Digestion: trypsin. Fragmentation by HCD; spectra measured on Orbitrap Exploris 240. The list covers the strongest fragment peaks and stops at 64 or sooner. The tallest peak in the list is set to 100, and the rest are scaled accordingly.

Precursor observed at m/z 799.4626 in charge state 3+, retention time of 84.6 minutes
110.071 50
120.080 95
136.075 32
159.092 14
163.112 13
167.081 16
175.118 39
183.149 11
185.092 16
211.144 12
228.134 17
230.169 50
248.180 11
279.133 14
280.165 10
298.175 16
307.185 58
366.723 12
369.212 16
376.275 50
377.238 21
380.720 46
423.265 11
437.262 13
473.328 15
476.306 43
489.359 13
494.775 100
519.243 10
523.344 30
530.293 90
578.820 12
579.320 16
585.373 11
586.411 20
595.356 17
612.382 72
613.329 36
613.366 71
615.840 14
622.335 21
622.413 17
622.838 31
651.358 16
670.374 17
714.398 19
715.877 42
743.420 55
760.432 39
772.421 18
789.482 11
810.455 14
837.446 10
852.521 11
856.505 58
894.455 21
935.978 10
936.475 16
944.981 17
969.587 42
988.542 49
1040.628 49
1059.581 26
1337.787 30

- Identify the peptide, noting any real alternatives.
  {"(tmt)-FVHFIDAPSLALIMPIVQR": "99%"}

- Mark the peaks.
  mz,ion
110.07,Imm-H
120.08,Imm-F
167.08,internal PS-H2O
175.12,y1
183.15,internal PI-CO
185.09,internal PS
211.14,internal PI
228.13,internal VQ
230.17,intact tag
280.17,internal PSL-H2O
298.18,internal PSL
307.19,b3²⁺
369.21,internal APSL
377.24,b1
380.72,b4²⁺
437.26,b5²⁺
476.31,b2
494.78,b6²⁺
530.29,b7²⁺
578.82,b8²⁺
579.32,b8²⁺+i
585.37,a3
595.36,b3-H2O
612.38,y5
613.33,b9-H2O²⁺
613.37,b3
622.34,b9²⁺
622.84,b9²⁺+i
714.40,b11²⁺
743.42,y6
760.43,b4
810.46,y15-NH3²⁺
856.51,y7
969.59,y8
988.54,b6
1040.63,y9
1059.58,b7
1337.79,y12

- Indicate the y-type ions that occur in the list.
  y1, y5, y6, y7, y8, y9 and y12.